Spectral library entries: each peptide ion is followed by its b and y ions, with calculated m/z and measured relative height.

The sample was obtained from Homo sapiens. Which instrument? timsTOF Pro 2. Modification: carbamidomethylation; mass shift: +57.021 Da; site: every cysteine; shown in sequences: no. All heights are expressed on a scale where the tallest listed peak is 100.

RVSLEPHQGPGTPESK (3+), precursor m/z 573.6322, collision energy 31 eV
(234.145 55) (y2)
(363.187 41) (y3)
(410.227 61) (b7²⁺)
(450.725 56) (y9²⁺)
(456.293 51) (b4)
(460.240 61) (y4)
(474.257 90) (b8²⁺)
(502.767 85) (b9²⁺)
(561.288 50) (y5)
(567.781 47) (y11²⁺)
(579.804 100) (b11²⁺)
(585.336 74) (b5)
(618.309 5) (y6)
(630.328 72) (b12²⁺)
(632.302 39) (y12²⁺)
(682.388 26) (b6)
(715.362 47) (y7)
(743.376 65) (b14²⁺)
(772.384 91) (y8)
(786.892 46) (b15²⁺)
(819.447 55) (b7)
(900.442 32) (y9)
(947.506 26) (b8)

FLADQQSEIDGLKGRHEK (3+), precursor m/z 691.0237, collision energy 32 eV
(261.160 48) (b2)
(332.197 42) (b3)
(447.224 30) (b4)
(462.772 20) (y8²⁺)
(520.286 23) (y9²⁺)
(575.282 31) (b5)
(626.337 9) (y5)
(684.865 37) (y12²⁺)
(703.341 18) (b6)
(748.894 37) (y13²⁺)
(754.432 18) (y6)
(812.924 48) (y14²⁺)
(870.437 57) (y15²⁺)
(905.956 100) (y16²⁺)
(924.537 18) (y8)
(962.498 33) (y17²⁺)
(962.979 42) (b17²⁺)
(1039.564 22) (y9)
(1147.527 21) (b10)
(1152.648 11) (y10)
(1368.723 15) (y12)

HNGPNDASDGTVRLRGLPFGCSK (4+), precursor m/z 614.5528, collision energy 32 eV
(234.145 56) (y2)
(252.109 100) (b2)
(309.131 52) (b3)
(394.175 55) (y3)
(406.183 42) (b4)
(451.197 56) (y4)
(520.226 62) (b5)
(583.247 30) (b12²⁺)
(598.265 20) (y5)
(635.253 58) (b6)
(695.318 57) (y6)
(695.393 21) (y12²⁺)
(706.290 51) (b7)
(717.840 9) (b14²⁺)
(774.427 73) (y14²⁺)
(793.322 39) (b8)
(808.402 27) (y7)
(831.941 38) (y15²⁺)
(865.424 35) (y8)
(875.457 59) (y16²⁺)
(880.943 41) (b17²⁺)
(908.349 21) (b9)
(910.975 69) (y17²⁺)
(965.371 15) (b10)
(968.489 34) (y18²⁺)
(1025.510 45) (y19²⁺)
(1031.514 39) (b20²⁺)
(1066.418 13) (b11)
(1074.037 20) (y20²⁺)
(1102.547 38) (y21²⁺)

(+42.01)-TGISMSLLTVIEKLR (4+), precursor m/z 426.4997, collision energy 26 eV
(288.203 43) (y2)
(329.716 69) (y5²⁺)
(416.298 56) (y3)
(545.341 100) (y4)
(658.425 85) (y5)
(757.493 24) (y6)
(946.491 23) (b9)
(1045.560 24) (b10)